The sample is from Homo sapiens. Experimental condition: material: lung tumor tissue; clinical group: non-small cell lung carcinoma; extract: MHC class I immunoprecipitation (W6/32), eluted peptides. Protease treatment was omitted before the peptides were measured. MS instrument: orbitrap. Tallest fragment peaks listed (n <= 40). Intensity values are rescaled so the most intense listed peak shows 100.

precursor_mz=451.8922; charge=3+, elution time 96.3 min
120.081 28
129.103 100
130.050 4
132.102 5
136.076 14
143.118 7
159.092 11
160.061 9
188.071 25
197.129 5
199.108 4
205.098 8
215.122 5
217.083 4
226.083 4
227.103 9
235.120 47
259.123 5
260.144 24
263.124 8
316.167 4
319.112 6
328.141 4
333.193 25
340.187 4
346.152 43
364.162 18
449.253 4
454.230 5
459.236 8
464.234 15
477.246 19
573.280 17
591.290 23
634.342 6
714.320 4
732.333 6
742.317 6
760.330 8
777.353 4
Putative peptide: HPELNEGLMKW
Match confidence: 0.99
Lower-ranked matches: n/a
Modifications: none; Theoretical neutral mass: 1352.6547 Da; Explained intensity: 55%; Protein's organism: Homo sapiens; Precursor neutral mass: 1352.655 Da; Order taken from the database: H1-P2
Ion assignments:
120.081 28 ?
129.103 100 ?
130.050 4 ?
132.102 5 ?
136.076 14 ?
143.118 7 ?
159.092 11 imm(W)
160.061 9 ?
188.071 25 ?
197.129 5 ?
199.108 4 internal PE-CO
205.098 8 y1
215.122 5 ?
217.083 4 ?
226.083 4 ?
227.103 9 internal PE
235.120 47 b2
259.123 5 ?
260.144 24 internal MK
263.124 8 ?
316.167 4 y2-NH3
319.112 6 ?
328.141 4 ?
333.193 25 y2
340.187 4 internal PEL
346.152 43 b3-H2O
364.162 18 b3
449.253 4 a4
454.230 5 internal PELN
459.236 8 b4-H2O
464.234 15 y3
477.246 19 b4
573.280 17 b5-H2O
591.290 23 b5
634.342 6 y5
714.320 4 ?
732.333 6 ?
742.317 6 ?
760.330 8 b7-NH3
777.353 4 b7